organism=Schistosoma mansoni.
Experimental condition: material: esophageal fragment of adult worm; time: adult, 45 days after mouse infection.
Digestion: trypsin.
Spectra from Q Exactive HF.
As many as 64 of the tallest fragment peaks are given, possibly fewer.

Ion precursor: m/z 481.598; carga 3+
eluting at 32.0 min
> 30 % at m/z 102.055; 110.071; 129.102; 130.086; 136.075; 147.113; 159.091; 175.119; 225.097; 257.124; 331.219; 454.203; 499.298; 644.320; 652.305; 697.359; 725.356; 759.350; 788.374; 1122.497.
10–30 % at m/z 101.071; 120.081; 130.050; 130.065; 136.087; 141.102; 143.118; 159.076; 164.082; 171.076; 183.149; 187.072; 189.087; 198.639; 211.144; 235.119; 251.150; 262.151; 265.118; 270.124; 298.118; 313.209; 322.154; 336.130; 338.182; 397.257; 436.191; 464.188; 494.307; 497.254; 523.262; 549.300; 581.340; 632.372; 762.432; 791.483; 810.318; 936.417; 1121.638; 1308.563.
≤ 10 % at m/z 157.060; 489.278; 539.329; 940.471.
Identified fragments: y(1) = 147.113; y(3) = 397.257; y(4) = 494.307; y(5) = 581.340; y(7) = 791.483; y(9)^2+ = 489.278; b(2) = 225.097; b(3) = 338.182; b(5) = 523.262; b(6) = 652.305; y(1)-H2O = 129.102; y(1)-NH3 = 130.086; immonium Q = 101.071; immonium E = 102.055; immonium H = 110.071
First choice: SHLQGEPLSPHIK
Probability correct: 0.90
Lower-ranked matches: none in contention
PTMs: none
Molecular formula: C64H103N19O19
Calculated mass: 1441.7678 Da
Explained intensity: 30%
Measured neutral mass: 1441.772 Da
Order not fixed by the main ion series: S1-H2, P7-L8, H11-I12